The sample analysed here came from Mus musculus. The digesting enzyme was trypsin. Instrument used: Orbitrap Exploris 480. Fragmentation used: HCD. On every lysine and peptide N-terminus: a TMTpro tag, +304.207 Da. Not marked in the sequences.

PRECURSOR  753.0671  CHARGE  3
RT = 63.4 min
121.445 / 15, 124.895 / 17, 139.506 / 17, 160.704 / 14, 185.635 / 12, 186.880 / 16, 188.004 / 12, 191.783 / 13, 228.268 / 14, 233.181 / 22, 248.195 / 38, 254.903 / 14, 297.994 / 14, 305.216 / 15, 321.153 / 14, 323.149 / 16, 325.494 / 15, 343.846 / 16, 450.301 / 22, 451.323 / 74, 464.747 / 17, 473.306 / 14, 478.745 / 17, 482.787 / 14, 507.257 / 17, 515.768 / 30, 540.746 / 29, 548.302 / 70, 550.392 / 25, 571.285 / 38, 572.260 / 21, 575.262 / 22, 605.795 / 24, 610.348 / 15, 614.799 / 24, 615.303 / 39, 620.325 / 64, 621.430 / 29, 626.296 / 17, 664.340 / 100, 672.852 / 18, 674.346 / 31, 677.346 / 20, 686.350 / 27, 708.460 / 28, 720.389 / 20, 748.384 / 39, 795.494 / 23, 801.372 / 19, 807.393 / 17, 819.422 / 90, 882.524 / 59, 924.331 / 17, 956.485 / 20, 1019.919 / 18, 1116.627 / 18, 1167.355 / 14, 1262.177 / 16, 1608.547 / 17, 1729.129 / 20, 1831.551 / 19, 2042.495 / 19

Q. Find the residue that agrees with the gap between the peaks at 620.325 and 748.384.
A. The difference is 128.059, which corresponds to glutamine (Q), residue mass 128.059.

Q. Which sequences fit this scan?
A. EADQAHGQSFSSSAVK
Confidence in the match: very strong

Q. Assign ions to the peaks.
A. {"tag ion": 305.22, "HGQ internal": 323.15, "y1": 451.32, "b6^2": 478.75, "b7^2": 507.26, "y2": 550.39, "b8^2": 571.29, "b9-H2O^2": 605.80, "b9^2": 614.80, "b3": 620.33, "y3": 621.43, "y4": 708.46, "a4": 720.39, "b4": 748.38, "y5": 795.49, "b5": 819.42, "y6": 882.52, "b6": 956.49, "y8": 1116.63}

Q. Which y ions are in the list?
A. y1, y2, y3, y4, y5, y6 and y8.